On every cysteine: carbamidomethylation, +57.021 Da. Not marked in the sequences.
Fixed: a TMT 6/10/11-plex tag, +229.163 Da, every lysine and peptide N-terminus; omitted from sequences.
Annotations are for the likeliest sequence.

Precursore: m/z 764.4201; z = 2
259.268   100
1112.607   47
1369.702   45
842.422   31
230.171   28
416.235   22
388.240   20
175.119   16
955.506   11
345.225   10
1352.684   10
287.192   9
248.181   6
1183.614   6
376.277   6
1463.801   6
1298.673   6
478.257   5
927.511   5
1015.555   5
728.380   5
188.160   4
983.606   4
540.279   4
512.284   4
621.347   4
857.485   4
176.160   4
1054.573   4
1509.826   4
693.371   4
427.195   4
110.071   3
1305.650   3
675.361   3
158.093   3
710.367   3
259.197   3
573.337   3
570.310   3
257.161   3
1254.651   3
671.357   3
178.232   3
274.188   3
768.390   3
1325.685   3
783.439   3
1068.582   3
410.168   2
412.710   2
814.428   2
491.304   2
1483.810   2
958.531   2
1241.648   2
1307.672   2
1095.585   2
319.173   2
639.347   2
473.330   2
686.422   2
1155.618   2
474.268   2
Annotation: [(158.093, "y1-NH3"), (175.119, "y1"), (230.171, "intact tag"), (257.161, "y2-NH3"), (259.197, "a1"), (274.188, "y2"), (287.192, "b1"), (345.225, "y3"), (388.240, "a2"), (416.235, "b2"), (427.195, "PGTGN internal"), (474.268, "y4"), (540.279, "PGTGNI internal"), (570.310, "b4"), (573.337, "y5"), (671.357, "b5"), (686.422, "y6"), (710.367, "b6-H2O"), (728.380, "b6"), (783.439, "y7-NH3"), (814.428, "a7"), (842.422, "b7"), (857.485, "y8"), (927.511, "a8"), (955.506, "b8"), (958.531, "y9"), (1015.555, "y10"), (1054.573, "b9"), (1095.585, "y11-NH3"), (1112.607, "y11"), (1155.618, "a10"), (1183.614, "b10"), (1241.648, "y12"), (1254.651, "b11")]
Putative peptide: GEPGTGNIVEAVR (confident)
Modified residues: only the fixed ones; Chemical formula: C62[13C]4H111N18[15N]O22; Theoretical neutral mass: 1526.8256 Da; Precursor mass error: +0.1 ppm; Backbone bonds with an ion: 12 of 12; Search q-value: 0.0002; Protein match: Pyridoxal 5'-phosphate synthase subunit PdxS (pdxS, P37527); Protein positions: 150-162; Taxon: Bacillus subtilis; Order taken from the database: none

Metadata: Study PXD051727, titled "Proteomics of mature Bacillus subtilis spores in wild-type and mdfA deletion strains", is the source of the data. Source species: Bacillus subtilis PY79. Sample details: strain: PY79; material: mature spores; extract: high pH reversed-phase peptide fraction; fraction: 2. Protease used: trypsin. Acquisition instrument: Orbitrap Fusion.